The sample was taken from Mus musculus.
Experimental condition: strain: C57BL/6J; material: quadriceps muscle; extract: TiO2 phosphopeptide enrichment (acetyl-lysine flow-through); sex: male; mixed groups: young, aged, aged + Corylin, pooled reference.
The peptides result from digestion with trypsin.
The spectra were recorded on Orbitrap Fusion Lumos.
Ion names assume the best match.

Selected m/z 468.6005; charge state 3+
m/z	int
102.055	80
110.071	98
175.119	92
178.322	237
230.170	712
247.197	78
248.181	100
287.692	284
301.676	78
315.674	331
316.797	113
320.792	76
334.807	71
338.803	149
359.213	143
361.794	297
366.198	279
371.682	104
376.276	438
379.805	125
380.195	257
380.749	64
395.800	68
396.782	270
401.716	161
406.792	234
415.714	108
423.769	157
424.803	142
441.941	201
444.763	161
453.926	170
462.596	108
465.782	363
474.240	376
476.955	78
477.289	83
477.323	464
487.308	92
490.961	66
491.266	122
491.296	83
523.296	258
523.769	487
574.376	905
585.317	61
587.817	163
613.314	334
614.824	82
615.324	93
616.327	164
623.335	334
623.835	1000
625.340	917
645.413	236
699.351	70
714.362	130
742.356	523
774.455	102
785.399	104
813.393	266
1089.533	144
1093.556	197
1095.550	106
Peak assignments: 574.376 (y(3)) | 230.170 (cleaved tag) | 742.356 (b(4)-NH3) | 477.323 (y(2)) | 376.276 (y(1)) | 474.240 (b(2)) | 465.782 (y(6)^2) | 613.314 (b(3)-NH3) | 315.674 (b(3)^2) | 287.692 (y(3)^2) | 813.393 (b(5)-NH3) | 523.296 (y(7)^2) | 380.195 (b(4)^2) | 645.413 (y(4)) | 359.213 (b(1)) | 415.714 (b(5)^2) | 462.596 (precursor-H2O^3) | 371.682 (b(4)-NH3^2) | 774.455 (y(5)) | 102.055 (E immonium)
First choice: [TMT6plex]-EDREAPTK[TMT6plex]
Confidence: 99%
Not ruled out: none close
Modified residues: a TMT 6/10/11-plex tag on the N-terminus and a TMT 6/10/11-plex tag on K8; Calculated monoisotopic mass: 1402.7822 Da; Precursor error: -1.8 ppm; Cleavages seen: 7 of 7; Protein match: Titin (Ttn, A2ASS6); Position in protein: 19044-19051; Taxon: Mus musculus; Observed mass: 1402.780 Da